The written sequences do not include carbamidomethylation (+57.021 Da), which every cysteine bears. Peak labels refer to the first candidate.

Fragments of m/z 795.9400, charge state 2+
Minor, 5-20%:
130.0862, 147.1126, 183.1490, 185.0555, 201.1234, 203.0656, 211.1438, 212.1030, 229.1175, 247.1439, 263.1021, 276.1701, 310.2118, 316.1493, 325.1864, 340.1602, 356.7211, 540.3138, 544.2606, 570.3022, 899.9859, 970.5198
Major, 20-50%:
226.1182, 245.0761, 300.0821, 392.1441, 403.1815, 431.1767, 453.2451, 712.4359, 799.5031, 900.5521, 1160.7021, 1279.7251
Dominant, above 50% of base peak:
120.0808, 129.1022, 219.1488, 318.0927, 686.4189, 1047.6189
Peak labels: imm(F) at 120.0808 | y1-H2O at 129.1022 | y1-NH3 at 130.0862 | y1 at 147.1126 | int(LP-CO) at 183.1490 | b2-H2O at 185.0555 | int(LS) at 201.1234 | b2 at 203.0656 | int(LP) at 211.1438 | int(PN) at 212.1030 | int(DI) at 229.1175 | b3-H2O at 300.0821 | int(SDI) at 316.1493 | b3 at 318.0927 | int(LPN) at 325.1864 | a4 at 403.1815 | b4 at 431.1767 | int(PNLSK) at 540.3138 | b5 at 544.2606 | y6 at 686.4189 | y7 at 799.5031 | y8 at 900.5521 | y9 at 1047.6189 | y10 at 1160.7021
Proposed peptides:
* DSDILFTLPNLSKK - very strong
Error: -0.6 ppm
Share of listed intensity explained: 70%
Residues the ladder does not order: D1-S2, P9-K13

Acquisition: The sample originates from Homo sapiens. Experimental condition: material: urine; clinical group: healthy; extract: protein fraction (ultrafiltration retentate, digested); fraction: fraction 6; method: LC-MS/MS, Q Exactive. The method of fragmentation was HCD.